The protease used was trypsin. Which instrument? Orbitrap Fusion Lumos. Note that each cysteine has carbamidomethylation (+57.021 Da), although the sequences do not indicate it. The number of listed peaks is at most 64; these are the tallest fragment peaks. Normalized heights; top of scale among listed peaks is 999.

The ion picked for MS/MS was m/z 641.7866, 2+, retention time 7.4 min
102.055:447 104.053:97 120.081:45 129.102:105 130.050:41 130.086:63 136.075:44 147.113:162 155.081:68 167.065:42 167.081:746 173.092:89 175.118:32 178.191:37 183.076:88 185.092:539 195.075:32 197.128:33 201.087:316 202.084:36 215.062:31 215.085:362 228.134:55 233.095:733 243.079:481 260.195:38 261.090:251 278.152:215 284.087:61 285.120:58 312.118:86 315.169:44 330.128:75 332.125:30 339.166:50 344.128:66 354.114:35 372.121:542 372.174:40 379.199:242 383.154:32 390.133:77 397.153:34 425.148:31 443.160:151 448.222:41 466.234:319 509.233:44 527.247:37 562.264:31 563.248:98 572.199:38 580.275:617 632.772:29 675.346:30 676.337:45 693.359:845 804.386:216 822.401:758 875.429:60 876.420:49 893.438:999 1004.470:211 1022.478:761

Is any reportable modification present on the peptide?
No.

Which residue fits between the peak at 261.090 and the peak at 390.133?
That is a gap of 129.043, so it matches glutamate (E) (residue mass 129.043).

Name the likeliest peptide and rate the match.
- EMEAELNSTMK (secure, 99%)

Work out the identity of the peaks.
* 147.113 = y1
* 278.152 = y2
* 379.199 = y3
* 466.234 = y4
* 580.275 = y5
* 693.359 = y6
* 822.401 = y7
* 893.438 = y8
* 1022.478 = y9
* 261.090 = b2
* 390.133 = b3
* 129.102 = y1-18
* 130.086 = y1-17
* 448.222 = y4-18
* 562.264 = y5-18
* 563.248 = y5-17
* 675.346 = y6-18
* 676.337 = y6-17
* 804.386 = y7-18
* 875.429 = y8-18
* 876.420 = y8-17
* 1004.470 = y9-18
* 243.079 = b2-18
* 372.121 = b3-18
* 443.160 = b4-18
* 572.199 = b5-18
* 102.055 = a1
* 233.095 = a2
* 632.772 = parent-18^2+
* 173.092 = internal-EA-28
* 183.076 = internal-EA-18
* 201.087 = internal-EA
* 228.134 = internal-LN
* 312.118 = internal-EAE-18
* 330.128 = internal-EAE
* 332.125 = internal-MEA
* 104.053 = immonium M

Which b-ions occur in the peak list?
b2 and b3.